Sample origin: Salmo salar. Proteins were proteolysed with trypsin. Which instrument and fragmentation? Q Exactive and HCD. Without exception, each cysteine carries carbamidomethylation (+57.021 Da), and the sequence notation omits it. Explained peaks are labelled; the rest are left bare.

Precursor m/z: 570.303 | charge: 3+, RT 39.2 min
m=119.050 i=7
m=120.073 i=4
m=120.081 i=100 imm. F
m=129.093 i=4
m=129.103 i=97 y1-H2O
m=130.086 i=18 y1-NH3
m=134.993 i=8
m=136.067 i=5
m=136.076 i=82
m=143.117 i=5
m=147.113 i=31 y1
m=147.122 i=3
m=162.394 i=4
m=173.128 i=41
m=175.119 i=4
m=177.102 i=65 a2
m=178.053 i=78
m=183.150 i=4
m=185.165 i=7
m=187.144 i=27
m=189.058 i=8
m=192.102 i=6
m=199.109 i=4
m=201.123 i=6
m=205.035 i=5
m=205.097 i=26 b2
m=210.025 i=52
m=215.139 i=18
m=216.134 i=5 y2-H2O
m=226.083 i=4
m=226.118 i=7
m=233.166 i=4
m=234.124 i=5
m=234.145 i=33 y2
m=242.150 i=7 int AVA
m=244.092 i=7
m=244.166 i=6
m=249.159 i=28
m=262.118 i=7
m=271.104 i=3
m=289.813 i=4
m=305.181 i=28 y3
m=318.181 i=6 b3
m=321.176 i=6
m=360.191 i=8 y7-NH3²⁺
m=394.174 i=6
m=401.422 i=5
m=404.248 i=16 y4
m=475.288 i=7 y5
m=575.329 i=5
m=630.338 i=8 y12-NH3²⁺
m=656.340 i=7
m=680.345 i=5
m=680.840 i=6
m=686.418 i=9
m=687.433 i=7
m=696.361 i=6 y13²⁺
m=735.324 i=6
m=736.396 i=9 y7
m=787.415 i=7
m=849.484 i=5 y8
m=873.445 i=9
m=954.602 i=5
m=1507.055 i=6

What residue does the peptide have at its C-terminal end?
K, lysine.

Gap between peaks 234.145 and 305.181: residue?
Here the gap is 71.036, a match for alanine (A) with its residue mass of 71.037.

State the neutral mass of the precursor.
1707.887 Da, obtained as 3 × (m/z − 1.00728).

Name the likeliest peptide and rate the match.
GFLDQGNKLNFAVASK
ID confidence: 99%

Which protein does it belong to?
Protein disulfide-isomerase (PDIA3, B5X1H7), residues 278 to 293; it is shared, with other genes numbering 1.